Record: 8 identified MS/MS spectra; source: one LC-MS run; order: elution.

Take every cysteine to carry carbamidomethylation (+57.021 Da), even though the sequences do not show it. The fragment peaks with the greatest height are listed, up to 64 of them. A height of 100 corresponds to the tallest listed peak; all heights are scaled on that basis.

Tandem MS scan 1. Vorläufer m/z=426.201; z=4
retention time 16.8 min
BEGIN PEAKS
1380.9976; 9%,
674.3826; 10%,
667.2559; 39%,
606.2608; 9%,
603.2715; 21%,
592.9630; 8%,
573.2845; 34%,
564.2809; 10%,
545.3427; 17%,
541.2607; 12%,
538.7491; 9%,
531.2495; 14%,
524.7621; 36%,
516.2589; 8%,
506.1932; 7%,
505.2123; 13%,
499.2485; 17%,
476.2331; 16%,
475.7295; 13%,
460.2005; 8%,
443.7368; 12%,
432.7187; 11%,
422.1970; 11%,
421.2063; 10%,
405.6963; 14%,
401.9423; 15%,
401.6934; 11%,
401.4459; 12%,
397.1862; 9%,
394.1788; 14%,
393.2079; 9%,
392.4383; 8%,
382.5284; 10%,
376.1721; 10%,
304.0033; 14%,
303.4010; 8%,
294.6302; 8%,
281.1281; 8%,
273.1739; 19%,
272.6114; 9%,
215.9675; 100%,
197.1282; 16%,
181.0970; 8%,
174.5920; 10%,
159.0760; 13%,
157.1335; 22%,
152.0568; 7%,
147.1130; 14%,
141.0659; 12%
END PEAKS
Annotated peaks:
y1+ +K	147.1130
y4+ +LRE	545.3427
y4++	273.1739
y5+ +E	674.3826
y7++ +M[+15.9949]E	475.7295
b3+ +QQH	394.1788
y6-H2O++	393.2079
y7-CH4SO++	443.7368
y8-H2O++	531.2495
b3-H2O+	376.1721
b4-NH3+	505.2123
b5-NH3+	606.2608
b8-NH3++	506.1932
y7++ iso1	476.2331
First choice: QQHQTEM[+15.9949]EELREK
Estimated probability: 90%

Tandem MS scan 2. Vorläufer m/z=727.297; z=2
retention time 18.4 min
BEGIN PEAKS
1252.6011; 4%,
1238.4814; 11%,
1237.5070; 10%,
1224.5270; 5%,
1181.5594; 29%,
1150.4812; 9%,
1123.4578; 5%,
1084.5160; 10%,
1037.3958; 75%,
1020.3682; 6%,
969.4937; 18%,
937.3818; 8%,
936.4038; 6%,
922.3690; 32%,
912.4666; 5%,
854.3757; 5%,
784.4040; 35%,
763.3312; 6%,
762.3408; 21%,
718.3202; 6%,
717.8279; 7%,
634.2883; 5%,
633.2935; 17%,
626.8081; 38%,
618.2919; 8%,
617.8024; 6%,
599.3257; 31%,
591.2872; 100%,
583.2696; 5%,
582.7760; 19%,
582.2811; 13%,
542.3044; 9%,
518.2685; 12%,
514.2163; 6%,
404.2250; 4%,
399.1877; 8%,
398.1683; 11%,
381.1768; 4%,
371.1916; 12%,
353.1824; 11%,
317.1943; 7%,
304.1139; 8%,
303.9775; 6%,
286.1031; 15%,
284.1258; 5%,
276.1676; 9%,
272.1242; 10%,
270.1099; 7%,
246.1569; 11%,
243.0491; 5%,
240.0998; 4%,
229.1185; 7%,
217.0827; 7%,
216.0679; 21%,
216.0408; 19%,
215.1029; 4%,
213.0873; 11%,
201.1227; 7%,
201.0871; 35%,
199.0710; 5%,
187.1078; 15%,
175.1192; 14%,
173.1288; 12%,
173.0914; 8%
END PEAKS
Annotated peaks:
y1+ +R	175.1192
y2+ +T	276.1676
y3+ +Q	404.2250
y4+ +N	518.2685
y5+ +D	633.2935
y6+ +E	762.3408
y7+ +C	922.3690
y8+ +D	1037.3958
y9+ +I	1150.4812
y10+ +S	1237.5070
b2+ +ES	217.0827
b3+ +S	304.1139
y8-NH3+	1020.3682
b2-H2O+	199.0710
b3-H2O+	286.1031
b4-H2O+	399.1877
b5-H2O+	514.2163
First choice: ESSIDCEDNQTR
Estimated probability: 99%
Another precursor seems to contribute: AEAPDGQGQGPQAAR (2+), giving b2+ 201.0871, y2+ 246.1569, b3+ 272.1242, y3+ 317.1943, y5+ 542.3044, y6+ 599.3257, y8+ 784.4040, y9+ 912.4666, y11+ 1084.5160, y12+ 1181.5594, y13+ 1252.6011

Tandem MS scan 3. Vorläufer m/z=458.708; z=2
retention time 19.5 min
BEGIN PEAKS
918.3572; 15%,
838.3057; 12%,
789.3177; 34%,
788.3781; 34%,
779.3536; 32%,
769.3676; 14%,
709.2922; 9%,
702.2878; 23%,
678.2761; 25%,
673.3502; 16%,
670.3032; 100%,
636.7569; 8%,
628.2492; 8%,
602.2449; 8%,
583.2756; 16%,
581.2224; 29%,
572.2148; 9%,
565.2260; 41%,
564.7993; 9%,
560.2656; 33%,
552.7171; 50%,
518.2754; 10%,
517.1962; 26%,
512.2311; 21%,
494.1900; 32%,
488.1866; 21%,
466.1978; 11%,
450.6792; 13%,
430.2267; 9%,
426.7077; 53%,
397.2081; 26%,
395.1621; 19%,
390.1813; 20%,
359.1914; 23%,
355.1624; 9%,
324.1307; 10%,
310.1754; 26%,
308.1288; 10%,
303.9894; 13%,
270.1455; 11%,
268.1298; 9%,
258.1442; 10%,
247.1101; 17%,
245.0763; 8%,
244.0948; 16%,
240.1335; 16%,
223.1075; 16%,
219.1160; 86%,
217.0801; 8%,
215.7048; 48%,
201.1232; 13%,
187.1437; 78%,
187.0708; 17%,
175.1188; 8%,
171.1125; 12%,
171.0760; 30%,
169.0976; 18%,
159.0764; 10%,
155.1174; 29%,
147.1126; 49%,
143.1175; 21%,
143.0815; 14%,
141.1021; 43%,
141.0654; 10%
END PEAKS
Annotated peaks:
y1+ +K	147.1126
y2+ +Y	310.1754
y3+ +S	397.2081
y4+ +D	512.2311
y5+ +A	583.2756
y6+ +S	670.3032
y7+ +V	769.3676
b2+ +M[+15.9949]V	247.1101
b3-CH4SO+	270.1455
a2+	219.1160
p-CH4SO++	426.7077
internal VSA-H2O	240.1335
internal VSA	258.1442
First choice: M[+15.9949]VSADSYK
Estimated probability: 99%

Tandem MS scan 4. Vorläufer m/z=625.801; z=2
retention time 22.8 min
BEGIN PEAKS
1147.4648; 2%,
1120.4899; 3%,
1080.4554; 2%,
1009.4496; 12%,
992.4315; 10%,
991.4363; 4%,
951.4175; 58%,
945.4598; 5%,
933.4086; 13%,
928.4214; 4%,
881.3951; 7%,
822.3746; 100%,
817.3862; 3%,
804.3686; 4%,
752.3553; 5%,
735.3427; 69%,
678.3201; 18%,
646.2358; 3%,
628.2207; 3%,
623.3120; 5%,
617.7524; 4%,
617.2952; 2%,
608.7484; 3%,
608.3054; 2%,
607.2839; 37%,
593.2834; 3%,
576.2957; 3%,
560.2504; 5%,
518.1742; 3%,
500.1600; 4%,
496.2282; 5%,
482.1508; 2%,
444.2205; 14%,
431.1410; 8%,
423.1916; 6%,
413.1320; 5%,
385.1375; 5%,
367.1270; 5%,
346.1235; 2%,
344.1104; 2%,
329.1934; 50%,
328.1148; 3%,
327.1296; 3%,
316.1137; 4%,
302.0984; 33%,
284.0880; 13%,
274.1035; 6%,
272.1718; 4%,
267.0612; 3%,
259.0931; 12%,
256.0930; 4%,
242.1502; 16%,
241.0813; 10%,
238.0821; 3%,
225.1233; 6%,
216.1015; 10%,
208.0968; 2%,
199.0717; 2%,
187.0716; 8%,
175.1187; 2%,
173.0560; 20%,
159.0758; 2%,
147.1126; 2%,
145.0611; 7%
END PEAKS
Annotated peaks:
y1+ +K	147.1126
y3+ +M[+15.9949]E	423.1916
y5+ +SI	623.3120
y6+ +E	752.3553
y7+ +E	881.3951
y8+ +Q	1009.4496
b2+ +LQ	242.1502
y8-CH4SO+	945.4598
y8-H2O+	991.4363
y8-NH3+	992.4315
y8-H2O++	496.2282
y9-NH3+	1120.4899
y9-H2O++	560.2504
b2-NH3+	225.1233
p-NH3++	617.2952
First choice: LQQEESIM[+15.9949]EK
Estimated probability: 90%
Another precursor seems to contribute: DGEESGAYDGPR (2+), giving b2+ 173.0560, y1+ 175.1187, y2+ 272.1718, b3+ 302.0984, y3+ 329.1934, b4+ 431.1410, y4+ 444.2205, b5+ 518.1742, y5+ 607.2839, b7+ 646.2358, y6+ 678.3201, y7+ 735.3427, y8+ 822.3746, y9+ 951.4175, y10+ 1080.4554

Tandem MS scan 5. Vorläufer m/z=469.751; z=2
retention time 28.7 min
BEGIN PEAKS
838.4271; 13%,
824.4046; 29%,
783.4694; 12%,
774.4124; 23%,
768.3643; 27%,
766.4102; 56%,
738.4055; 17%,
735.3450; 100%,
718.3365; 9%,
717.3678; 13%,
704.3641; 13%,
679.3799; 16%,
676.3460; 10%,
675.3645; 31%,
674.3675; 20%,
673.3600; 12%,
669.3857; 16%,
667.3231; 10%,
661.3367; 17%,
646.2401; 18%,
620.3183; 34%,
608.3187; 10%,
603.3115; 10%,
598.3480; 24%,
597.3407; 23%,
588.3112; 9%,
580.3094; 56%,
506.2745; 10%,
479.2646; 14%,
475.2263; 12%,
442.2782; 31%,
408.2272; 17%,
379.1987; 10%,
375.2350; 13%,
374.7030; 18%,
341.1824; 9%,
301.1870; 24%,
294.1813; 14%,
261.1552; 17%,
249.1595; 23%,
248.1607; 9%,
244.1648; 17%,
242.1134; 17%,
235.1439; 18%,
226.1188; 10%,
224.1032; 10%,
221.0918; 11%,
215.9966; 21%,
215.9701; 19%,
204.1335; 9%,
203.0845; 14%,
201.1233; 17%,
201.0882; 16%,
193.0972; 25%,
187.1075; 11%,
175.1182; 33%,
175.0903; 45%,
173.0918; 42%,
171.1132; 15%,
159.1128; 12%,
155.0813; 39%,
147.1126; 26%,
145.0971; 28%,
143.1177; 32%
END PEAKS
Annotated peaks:
y1+ +K	147.1126
y2+ +N	261.1552
y3+ +F	408.2272
y4+ +A	479.2646
y5+ +T	580.3094
y6+ +V	679.3799
y7+ +S	766.4102
b2+ +AT	173.0918
y7-H2O++	374.7030
b2-H2O+	155.0813
b3-H2O+	242.1134
b4-H2O+	341.1824
a2+	145.0971
First choice: ATSVTAFNK
Estimated probability: 99%
Another precursor seems to contribute: AMDNMTVR (2+), giving y1+ 175.1182, b2+ 203.0845, y3+ 375.2350, y4+ 506.2745, y5+ 620.3183, y6+ 735.3450

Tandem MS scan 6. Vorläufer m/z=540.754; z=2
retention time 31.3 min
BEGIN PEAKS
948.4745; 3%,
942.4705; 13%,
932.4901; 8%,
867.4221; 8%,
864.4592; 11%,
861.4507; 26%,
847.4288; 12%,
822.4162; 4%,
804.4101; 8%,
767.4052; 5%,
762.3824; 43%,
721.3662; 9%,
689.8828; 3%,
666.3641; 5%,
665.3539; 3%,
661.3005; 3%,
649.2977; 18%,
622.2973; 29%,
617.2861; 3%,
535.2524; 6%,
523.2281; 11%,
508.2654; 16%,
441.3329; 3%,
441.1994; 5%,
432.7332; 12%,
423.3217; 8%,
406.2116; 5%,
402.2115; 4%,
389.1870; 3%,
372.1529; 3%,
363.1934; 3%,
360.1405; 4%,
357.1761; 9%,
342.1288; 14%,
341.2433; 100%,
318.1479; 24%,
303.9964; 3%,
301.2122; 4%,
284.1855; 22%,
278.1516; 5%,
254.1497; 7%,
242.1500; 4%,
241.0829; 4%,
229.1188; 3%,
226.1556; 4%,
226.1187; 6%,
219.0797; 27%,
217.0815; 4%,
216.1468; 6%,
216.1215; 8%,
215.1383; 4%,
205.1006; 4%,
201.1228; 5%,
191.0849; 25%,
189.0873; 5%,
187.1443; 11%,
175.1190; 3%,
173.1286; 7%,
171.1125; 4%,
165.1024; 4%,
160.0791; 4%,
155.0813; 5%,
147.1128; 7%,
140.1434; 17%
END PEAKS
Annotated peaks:
y1+ +R	175.1190
y4+ +CTS	523.2281
y5+ +V	622.2973
y6+ +V	721.3662
y7+ +T	822.4162
b3+ +[+42.0106]-SET	360.1405
y7-H2O+	804.4101
b2-H2O+	241.0829
b3-H2O+	342.1288
b4-H2O+	441.1994
First choice: [+42.0106]-SETVVCTSR
Estimated probability: 90%
Another precursor seems to contribute: M[+15.9949]AVLNEQMK (2+), giving y1+ 147.1128, b2+ 219.0797, y2+ 278.1516, b3+ 318.1479, y3+ 406.2116, y4+ 535.2524, y5+ 649.2977, y6+ 762.3824, y7+ 861.4507, y8+ 932.4901

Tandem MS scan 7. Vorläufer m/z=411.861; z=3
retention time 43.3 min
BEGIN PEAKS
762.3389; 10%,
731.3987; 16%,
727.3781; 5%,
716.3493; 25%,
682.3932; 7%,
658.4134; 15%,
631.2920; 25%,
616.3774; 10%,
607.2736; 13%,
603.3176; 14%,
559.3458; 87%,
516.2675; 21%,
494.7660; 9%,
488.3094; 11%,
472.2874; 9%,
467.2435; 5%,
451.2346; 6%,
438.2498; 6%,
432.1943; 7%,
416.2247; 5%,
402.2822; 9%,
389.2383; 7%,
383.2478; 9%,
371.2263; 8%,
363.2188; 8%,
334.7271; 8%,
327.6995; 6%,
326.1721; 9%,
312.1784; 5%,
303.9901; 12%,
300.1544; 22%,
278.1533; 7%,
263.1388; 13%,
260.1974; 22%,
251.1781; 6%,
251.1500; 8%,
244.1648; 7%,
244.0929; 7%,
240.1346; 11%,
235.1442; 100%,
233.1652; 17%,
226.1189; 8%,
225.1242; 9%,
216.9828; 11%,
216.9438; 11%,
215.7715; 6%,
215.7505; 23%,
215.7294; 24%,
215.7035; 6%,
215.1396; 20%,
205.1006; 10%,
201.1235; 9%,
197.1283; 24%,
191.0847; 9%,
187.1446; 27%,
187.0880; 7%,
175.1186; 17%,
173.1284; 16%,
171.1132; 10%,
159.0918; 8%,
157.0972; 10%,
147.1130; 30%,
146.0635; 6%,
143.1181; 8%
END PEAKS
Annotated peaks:
y1+ +R	175.1186
y2+ +H	312.1784
y4+ +GF	516.2675
y5+ +D	631.2920
y6+ +M	762.3389
y7++ +T	432.1943
b3+ +ELG	300.1544
b2-H2O+	225.1242
a2+	215.1396
First choice: ELGATMDGFHR
Estimated probability: 90%

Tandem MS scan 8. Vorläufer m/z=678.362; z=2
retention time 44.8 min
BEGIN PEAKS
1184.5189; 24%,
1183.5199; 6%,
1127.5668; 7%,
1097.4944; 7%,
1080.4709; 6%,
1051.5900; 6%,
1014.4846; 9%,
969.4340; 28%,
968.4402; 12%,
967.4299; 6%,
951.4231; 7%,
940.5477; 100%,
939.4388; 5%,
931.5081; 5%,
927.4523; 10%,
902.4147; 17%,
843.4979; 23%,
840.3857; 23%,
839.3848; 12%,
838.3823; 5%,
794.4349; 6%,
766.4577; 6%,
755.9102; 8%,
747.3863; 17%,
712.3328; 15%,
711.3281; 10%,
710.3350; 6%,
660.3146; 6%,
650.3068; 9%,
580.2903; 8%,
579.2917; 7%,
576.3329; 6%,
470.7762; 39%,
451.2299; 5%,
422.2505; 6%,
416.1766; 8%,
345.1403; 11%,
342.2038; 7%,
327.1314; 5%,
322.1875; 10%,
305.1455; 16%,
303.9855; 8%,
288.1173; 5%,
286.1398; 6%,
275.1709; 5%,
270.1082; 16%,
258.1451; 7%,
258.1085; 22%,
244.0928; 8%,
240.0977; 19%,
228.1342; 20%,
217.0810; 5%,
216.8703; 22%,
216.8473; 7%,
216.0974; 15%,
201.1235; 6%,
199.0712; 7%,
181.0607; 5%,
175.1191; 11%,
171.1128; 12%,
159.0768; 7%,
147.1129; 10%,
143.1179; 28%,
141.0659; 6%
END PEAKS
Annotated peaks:
y1+ +K	147.1129
y2+ +Q	275.1709
y5+ +STL	576.3329
y8+ +PGL	843.4979
y8++	422.2505
y9+ +P	940.5477
y9++	470.7762
b2+ +AS	159.0768
b3+ +E	288.1173
b4+ +Q	416.1766
y2-NH3+	258.1451
y10-NH3+	1051.5900
b2-H2O+	141.0659
b3-H2O+	270.1082
internal SEQ-H2O	327.1314
internal SEQ	345.1403
First choice: ASEQPPGLSTLQK
Estimated probability: 99%
Another precursor seems to contribute: GISQEQMQEFR (2+), giving b2+ 171.1128, y1+ 175.1191, y2+ 322.1875, y3+ 451.2299, y4+ 579.2917, y6+ 838.3823, y7+ 967.4299

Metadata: Species of origin: Bos taurus. Experimental condition: material: testes parenchyma. For digestion, trypsin was used. Mass spectrometer Q Exactive, fragmentation HCD.